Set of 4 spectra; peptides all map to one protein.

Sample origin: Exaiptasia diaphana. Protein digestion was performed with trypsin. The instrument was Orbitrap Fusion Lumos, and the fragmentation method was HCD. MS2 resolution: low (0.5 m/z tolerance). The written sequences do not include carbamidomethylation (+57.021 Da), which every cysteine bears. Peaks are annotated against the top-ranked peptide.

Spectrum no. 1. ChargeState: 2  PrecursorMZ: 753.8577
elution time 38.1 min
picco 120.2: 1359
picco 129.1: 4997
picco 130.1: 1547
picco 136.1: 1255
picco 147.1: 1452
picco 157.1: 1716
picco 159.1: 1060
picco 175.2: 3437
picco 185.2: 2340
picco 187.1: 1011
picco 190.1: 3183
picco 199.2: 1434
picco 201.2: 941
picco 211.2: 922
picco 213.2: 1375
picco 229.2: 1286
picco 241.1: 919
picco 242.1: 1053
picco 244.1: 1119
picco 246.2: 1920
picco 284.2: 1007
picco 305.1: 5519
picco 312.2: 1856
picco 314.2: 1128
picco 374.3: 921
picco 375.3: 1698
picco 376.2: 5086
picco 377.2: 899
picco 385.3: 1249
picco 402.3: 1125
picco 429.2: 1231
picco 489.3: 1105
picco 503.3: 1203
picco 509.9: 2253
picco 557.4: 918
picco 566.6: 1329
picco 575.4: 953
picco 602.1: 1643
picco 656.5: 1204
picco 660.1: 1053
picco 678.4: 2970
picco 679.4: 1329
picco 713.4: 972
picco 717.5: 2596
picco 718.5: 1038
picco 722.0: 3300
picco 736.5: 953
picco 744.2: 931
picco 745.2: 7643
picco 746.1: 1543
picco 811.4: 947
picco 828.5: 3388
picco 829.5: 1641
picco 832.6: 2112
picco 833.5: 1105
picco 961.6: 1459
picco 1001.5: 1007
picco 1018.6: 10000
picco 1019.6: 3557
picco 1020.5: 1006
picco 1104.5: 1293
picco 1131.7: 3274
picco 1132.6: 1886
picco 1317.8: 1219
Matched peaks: y1 +R at 175.2; y2 +A at 246.2; y3 +E at 375.3; y4 +K at 503.3; y6 +TL at 717.5; y7 +D at 832.6; y8 +E at 961.6; y9 +G at 1018.6; y9++ at 509.9; y10 +L at 1131.7; y10++ at 566.6; y11++ +A at 602.1; y12 +D at 1317.8; b1 +(+42.01)-M(+15.99) at 190.1; b2 +D at 305.1; b3 +A at 376.2; b4 +L at 489.3; y2-NH3 at 229.2; y9-NH3 at 1001.5; p-H2O++ at 745.2; b3 13C at 377.2; y6 13C at 718.5; y7 13C at 833.5; y9 13C at 1019.6
Match: (+42.01)-M(+15.99)DALGEDTLKEAR
Posterior probability: 0.99

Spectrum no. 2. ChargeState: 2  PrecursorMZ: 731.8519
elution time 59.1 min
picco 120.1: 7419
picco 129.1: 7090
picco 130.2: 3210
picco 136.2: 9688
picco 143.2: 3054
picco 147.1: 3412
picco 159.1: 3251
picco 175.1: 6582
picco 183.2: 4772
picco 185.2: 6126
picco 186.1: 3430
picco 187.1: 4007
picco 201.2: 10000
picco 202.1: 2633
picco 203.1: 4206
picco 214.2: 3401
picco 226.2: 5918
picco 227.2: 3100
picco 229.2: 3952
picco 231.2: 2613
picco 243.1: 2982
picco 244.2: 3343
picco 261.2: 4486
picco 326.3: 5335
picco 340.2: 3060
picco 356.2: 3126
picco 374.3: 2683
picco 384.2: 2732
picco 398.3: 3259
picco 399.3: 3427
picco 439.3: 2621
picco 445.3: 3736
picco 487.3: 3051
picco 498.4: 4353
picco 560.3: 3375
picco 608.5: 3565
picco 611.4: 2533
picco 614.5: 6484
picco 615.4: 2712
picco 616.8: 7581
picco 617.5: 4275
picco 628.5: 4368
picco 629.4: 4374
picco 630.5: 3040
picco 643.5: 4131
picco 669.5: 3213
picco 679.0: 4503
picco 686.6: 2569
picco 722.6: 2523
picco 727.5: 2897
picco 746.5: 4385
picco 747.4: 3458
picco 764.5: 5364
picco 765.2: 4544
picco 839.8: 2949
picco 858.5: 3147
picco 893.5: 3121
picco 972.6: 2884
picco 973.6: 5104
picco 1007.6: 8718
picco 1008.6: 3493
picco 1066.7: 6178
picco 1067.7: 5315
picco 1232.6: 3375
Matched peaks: y1 +K at 147.1; y3 +GG at 261.2; y4 +L at 374.3; y5 +A at 445.3; y6 +D at 560.3; y7 +W at 746.5; y8 +F at 893.5; y9 +N at 1007.6; y11 +PQ at 1232.6; b2 +TE at 231.2; y1-H2O at 129.1; y3-H2O at 243.1; y4-H2O at 356.2; b4-NH3 at 439.3; a2 at 203.1; p-H2O++ at 722.6; imm. F at 120.1; imm. W at 159.1; y9 13C at 1008.6
Match: TEPQNFWDALGGK
Posterior probability: 0.99

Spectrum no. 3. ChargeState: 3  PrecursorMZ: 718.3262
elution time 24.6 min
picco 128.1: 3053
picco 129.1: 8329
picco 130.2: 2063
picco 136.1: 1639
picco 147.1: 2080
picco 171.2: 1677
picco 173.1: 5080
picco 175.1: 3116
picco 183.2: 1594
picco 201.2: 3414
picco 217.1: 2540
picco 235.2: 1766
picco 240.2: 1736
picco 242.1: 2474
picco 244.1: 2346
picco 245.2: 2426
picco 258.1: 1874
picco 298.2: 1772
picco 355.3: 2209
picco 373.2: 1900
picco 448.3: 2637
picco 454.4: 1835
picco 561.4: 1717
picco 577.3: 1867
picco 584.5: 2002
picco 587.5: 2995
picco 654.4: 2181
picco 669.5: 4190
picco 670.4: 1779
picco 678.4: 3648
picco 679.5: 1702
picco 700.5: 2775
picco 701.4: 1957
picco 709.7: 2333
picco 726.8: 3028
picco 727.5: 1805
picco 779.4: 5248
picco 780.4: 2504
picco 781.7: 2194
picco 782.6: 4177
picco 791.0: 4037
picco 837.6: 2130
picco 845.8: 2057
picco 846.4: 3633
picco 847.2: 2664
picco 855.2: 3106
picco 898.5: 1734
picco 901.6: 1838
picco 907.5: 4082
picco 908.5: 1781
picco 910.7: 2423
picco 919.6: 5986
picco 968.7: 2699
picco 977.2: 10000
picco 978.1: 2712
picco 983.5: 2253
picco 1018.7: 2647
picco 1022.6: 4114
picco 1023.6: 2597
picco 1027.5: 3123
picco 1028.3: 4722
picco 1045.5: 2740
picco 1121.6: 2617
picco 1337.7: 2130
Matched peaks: y1 +R at 175.1; y3 +LC at 448.3; y4 +E at 577.3; y5 +T at 678.4; y6 +T at 779.4; y7 +K at 907.5; y7++ at 454.4; y8 +D at 1022.6; y9 +V at 1121.6; y9++ at 561.4; y11 +SE at 1337.7; y11++ at 669.5; y12++ +D at 726.8; y13++ +Q at 791.0; y14++ +Q at 855.2; y15++ +E at 919.6; y16++ +D at 977.2; y17++ +T at 1027.5; b2 +VT at 201.2; y17-H2O++ at 1018.7; b2-H2O at 183.2; b3-H2O at 298.2; a2 at 173.1; y5 13C at 679.5; y6 13C at 780.4; y7 13C at 908.5; y8 13C at 1023.6
Match: VTDEQQDSEVDKTTELCR
Posterior probability: 0.99

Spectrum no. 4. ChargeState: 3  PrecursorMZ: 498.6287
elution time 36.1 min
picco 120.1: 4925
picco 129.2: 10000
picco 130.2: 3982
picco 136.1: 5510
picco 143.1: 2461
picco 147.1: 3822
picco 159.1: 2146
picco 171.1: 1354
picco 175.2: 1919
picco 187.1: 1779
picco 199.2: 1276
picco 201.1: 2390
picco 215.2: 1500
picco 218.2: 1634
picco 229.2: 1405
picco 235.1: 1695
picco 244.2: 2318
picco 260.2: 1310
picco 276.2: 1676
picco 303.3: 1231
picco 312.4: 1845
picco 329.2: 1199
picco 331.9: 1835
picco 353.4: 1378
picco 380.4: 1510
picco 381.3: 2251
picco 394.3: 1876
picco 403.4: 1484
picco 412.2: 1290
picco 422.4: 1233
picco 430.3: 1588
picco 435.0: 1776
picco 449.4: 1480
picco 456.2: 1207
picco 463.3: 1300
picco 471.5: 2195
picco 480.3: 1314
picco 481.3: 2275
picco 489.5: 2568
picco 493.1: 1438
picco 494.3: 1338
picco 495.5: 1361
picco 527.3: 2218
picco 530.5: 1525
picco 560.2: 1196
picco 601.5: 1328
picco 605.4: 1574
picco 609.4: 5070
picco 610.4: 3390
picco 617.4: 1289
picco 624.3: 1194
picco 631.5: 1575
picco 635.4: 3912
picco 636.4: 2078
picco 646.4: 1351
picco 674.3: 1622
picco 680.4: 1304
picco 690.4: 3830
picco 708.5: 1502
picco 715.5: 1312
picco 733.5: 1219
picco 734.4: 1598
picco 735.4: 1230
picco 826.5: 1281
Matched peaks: y1 +K at 147.1; y2 +I at 260.2; y6 at 715.5; y7++ +K at 422.4; b2 +FK at 276.2; y1-H2O at 129.2; b11++ or y11++ at 674.3; imm. F at 120.1
Match: FKEVFKDNIIIK
Posterior probability: 0.95

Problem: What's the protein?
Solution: HP domain-containing protein (A0A913X6B7).

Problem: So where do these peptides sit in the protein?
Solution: MDALGEDTLKEAR (1-13), FKEVFKDNIIIK (111-122), VTDEQQDSEVDKTTELCR (246-263), TEPQNFWDALGGK (597-609).

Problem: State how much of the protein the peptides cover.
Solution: 56/827 residues (7%).